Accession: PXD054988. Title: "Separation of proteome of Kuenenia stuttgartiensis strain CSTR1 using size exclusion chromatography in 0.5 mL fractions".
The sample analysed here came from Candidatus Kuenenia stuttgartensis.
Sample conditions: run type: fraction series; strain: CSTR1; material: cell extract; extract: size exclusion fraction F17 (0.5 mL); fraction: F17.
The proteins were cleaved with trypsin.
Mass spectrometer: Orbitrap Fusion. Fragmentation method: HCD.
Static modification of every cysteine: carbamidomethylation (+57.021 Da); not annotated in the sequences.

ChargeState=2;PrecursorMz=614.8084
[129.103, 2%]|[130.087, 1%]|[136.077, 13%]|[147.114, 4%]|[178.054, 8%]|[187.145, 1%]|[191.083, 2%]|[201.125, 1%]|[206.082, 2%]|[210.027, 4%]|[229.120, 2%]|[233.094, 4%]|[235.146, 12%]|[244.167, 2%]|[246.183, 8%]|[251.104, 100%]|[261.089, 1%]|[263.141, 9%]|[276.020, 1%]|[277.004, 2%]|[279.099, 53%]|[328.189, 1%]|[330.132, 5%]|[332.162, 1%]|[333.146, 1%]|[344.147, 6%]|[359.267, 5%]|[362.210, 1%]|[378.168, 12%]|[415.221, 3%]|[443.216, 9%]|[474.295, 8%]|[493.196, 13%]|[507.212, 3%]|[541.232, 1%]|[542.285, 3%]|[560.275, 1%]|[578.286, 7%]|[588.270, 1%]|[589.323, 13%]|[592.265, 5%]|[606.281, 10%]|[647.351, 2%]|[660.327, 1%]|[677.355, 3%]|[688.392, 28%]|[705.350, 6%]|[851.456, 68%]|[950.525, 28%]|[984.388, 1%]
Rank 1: DYVYVDDIVK - very high, 99%
PTMs: none; Elemental formula: C57H85N11O19; Error: -0.1 ppm; From protein: Putative UDP-glucose 4-epimerase (RmlB, Q1Q482); Location: 210-219; Order not fixed by the main ion series: D1-Y2
Identified fragments: 147.114 y1 +K, 246.183 y2 +V, 359.267 y3 +I, 474.295 y4 +D, 589.323 y5 +D, 688.392 y6 +V, 851.456 y7 +Y, 950.525 y8 +V, 279.099 b2 +DY, 378.168 b3 +V, 541.232 b4 +Y, 129.103 y1-H2O, 130.087 y1-NH3, 261.089 b2-H2O, 251.104 a2, 201.125 int. DI-CO, 229.120 int. DI, 235.146 int. YV-CO, 263.141 int. YV, 328.189 int. DIV, 330.132 int. VDD, 344.147 int. DDI, 362.210 int. VYV, 443.216 int. VDDI, 493.196 int. YVDD, 136.077 immonium Y